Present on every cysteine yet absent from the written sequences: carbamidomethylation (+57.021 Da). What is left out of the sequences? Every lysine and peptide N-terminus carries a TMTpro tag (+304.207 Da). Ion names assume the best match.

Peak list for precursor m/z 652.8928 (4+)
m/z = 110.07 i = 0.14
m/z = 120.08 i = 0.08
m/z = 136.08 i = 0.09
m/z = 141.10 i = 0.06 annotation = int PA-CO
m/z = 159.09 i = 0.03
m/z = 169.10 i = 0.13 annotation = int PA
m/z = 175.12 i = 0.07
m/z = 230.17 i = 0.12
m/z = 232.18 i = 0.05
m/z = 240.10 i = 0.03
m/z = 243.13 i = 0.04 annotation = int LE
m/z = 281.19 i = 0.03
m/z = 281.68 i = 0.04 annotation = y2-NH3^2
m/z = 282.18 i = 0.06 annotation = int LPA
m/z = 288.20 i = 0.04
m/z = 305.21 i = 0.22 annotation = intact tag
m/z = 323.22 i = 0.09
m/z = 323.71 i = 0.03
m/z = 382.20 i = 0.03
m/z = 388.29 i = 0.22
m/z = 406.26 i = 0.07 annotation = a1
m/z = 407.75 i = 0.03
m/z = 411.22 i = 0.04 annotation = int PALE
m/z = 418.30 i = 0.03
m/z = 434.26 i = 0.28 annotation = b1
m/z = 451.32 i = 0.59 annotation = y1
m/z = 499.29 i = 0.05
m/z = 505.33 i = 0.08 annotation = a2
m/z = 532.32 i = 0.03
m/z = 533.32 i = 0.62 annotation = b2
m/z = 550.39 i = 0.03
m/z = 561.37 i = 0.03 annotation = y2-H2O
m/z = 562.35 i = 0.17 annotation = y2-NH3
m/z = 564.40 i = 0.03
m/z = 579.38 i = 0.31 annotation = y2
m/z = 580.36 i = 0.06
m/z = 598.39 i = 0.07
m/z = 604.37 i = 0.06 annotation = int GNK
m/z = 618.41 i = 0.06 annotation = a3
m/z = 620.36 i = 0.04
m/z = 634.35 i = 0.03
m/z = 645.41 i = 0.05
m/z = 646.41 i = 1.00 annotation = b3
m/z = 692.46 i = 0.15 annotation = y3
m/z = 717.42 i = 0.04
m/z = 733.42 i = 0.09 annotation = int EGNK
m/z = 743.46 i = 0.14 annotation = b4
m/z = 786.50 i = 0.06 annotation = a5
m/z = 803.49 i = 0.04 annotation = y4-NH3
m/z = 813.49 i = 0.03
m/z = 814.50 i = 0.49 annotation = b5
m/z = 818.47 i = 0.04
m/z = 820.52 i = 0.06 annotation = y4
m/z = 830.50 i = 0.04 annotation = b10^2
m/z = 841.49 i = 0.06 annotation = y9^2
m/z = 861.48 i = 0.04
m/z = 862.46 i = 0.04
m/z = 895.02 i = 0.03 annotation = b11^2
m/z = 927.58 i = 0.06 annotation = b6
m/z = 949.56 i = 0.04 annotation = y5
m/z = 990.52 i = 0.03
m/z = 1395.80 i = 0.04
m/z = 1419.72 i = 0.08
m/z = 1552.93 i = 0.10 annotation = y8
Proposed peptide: EVLPALEGNKEQIQK - high
Theoretical neutral mass: 2607.5417 Da
Explained intensity: 74%
Bond coverage: 12 of 14
Protein: Prefoldin subunit 2 (Pfdn2, O70591)
Species: Mus musculus
Neutral mass: 2607.542 Da
Order not fixed by the main ion series: G8-K10

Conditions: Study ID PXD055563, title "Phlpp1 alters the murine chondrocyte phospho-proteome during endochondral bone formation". The sample was sourced from Mus musculus. Sample details: material: chondrocytes; extract: total protein (unenriched); fraction: 06. For digestion, trypsin was used. The data come from Orbitrap Fusion Lumos.